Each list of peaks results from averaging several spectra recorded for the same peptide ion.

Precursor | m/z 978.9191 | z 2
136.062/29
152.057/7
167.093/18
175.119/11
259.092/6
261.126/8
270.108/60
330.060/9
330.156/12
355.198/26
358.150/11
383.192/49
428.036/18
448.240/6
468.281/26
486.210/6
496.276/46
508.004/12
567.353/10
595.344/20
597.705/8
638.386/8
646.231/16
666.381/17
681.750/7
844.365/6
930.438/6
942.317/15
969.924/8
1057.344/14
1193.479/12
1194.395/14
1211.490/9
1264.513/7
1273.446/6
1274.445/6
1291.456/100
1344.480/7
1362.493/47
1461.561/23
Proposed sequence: PGDLLVAPHDC(+57.02)YGGSY(+79.97)R [0.55]; alternatively PGDLLVAPHDC(+57.02)Y(+79.97)GGSYR [0.45]
Protein match: Cystathionine gamma-synthase (metB, P00935)
Position in protein: 90-106
Species: Escherichia coli
Labelled peaks, assuming the first: {"175.119": "y1", "270.108": "b3", "355.198": "a4", "383.192": "b4", "468.281": "a5", "496.276": "b5", "567.353": "a6", "595.344": "b6", "597.705": "y9(2+)", "638.386": "a7", "646.231": "y10(2+)", "666.381": "b7", "681.750": "y11(2+)", "844.365": "y14(2+)", "942.317": "y7", "1057.344": "y8", "1194.395": "y9", "1273.446": "y10-18", "1274.445": "y10-18+i", "1291.456": "y10", "1344.480": "y11-18", "1362.493": "y11", "1461.561": "y12"}

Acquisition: The origin of the sample is Escherichia coli. Fragmentation type: HCD.